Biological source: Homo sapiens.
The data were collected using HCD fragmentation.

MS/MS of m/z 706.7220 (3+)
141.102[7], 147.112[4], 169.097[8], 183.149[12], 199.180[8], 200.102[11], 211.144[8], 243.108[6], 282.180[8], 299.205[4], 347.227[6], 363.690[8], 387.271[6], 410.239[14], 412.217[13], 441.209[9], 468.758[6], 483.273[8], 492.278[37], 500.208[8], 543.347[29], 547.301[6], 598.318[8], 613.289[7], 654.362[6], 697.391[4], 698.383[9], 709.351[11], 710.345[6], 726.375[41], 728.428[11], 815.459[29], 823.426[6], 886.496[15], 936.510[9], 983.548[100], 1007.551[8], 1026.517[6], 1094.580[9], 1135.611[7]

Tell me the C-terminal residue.
Lysine, K.

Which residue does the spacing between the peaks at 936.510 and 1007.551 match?
Gap: 71.041 | Match: alanine (A) | Residue mass: 71.037

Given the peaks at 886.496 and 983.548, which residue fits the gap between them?
The gap amounts to 97.052; the matching residue is proline (P) at residue mass 97.053.

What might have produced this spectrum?
- ILNQEQPLAQPASGQPVSLK (confident)

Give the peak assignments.
PA-CO internal: 141.102
y1: 147.112
PA internal: 169.097
PL-CO internal: 183.149
a2: 199.180
AQ internal: 200.102
PL internal: 211.144
NQ internal: 243.108
PLA internal: 282.180
y3: 347.227
QPLA internal: 410.239
QPVS internal: 412.217
PASGQ internal: 441.209
y10-H2O++: 483.273
y10++: 492.278
NQEQ internal: 500.208
y5: 543.347
y11-H2O++: 547.301
b5: 598.318
a6: 698.383
b6-NH3: 709.351
b6: 726.375
y7: 728.428
y8: 815.459
b7: 823.426
y9: 886.496
b8: 936.510
y10: 983.548
b9: 1007.551
y11-NH3: 1094.580
b10: 1135.611